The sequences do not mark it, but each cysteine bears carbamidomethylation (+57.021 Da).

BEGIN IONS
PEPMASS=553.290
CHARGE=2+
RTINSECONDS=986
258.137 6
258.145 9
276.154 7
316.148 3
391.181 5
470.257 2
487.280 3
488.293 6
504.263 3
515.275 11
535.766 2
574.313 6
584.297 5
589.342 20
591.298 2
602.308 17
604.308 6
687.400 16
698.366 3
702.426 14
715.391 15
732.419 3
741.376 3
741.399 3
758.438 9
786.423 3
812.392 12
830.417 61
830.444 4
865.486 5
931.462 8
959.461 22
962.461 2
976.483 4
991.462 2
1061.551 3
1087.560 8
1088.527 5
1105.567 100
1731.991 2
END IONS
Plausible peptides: {"RAMGVSLDEK": "99%"}
Modified residues: none
Calculated mass: 1104.5597 Da
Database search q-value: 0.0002
Precursor neutral mass: 1104.565 Da
Assignments: [(276.154, "y2"), (391.181, "y3"), (504.263, "y4"), (591.298, "y5"), (515.275, "b5"), (602.308, "b6"), (715.391, "b7"), (830.417, "b8"), (959.461, "b9"), (258.145, "y2-H2O"), (931.462, "y9-H2O"), (584.297, "b6-H2O"), (698.366, "b7-NH3"), (487.280, "a5"), (574.313, "a6"), (687.400, "a7"), (1105.567, "prec"), (316.148, "internal SLD")]

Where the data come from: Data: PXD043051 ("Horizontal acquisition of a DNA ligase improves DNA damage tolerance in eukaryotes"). The biological source of the sample is Adineta vaga. Recorded for this sample: material: whole animal soluble protein extract. Protein digestion was performed with trypsin. Spectra from timsTOF Pro.